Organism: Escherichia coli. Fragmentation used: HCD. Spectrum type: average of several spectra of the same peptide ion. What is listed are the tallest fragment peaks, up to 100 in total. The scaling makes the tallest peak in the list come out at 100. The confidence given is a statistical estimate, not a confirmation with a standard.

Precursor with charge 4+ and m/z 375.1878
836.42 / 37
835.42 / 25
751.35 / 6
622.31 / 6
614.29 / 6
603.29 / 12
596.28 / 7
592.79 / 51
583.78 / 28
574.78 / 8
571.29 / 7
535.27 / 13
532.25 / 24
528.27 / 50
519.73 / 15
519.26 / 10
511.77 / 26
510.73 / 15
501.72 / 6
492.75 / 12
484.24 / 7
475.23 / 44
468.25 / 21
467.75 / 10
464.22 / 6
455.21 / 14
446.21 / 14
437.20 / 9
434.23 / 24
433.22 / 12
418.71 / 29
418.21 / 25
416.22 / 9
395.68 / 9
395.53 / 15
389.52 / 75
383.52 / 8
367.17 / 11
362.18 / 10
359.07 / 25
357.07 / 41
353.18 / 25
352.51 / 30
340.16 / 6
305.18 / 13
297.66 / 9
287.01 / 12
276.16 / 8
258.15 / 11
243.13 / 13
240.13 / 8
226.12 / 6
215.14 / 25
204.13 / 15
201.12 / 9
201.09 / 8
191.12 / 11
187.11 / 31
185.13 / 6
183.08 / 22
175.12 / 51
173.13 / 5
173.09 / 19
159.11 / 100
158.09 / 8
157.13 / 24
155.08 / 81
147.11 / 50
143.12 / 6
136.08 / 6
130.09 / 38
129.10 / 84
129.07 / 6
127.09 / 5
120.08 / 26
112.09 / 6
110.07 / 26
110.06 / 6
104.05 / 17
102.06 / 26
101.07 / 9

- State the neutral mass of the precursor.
  Evaluating 4 × (m/z − 1.00728) gives 1496.722 Da.

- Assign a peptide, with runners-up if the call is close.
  {"EALEAQREHGTEK": "almost certain"}

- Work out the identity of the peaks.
  147.11 y1; 276.16 y2; 434.23 y4; 571.29 y5; 492.75 y8(2+); 528.27 y9(2+); 352.51 y9(3+); 592.79 y10(2+); 395.53 y10(3+); 433.22 y11(3+); 201.09 b2; 129.10 y1-18; 130.09 y1-17; 258.15 y2-18; 416.22 y4-18; 484.24 y8-17(2+); 519.26 y9-18(2+); 583.78 y10-18(2+); 183.08 b2-18; 603.29 b11-17(2+); 102.06 a1; 173.09 a2; 101.07 imm(Q); 110.07 imm(H); 112.09 imm(R-17)

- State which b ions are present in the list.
  b2.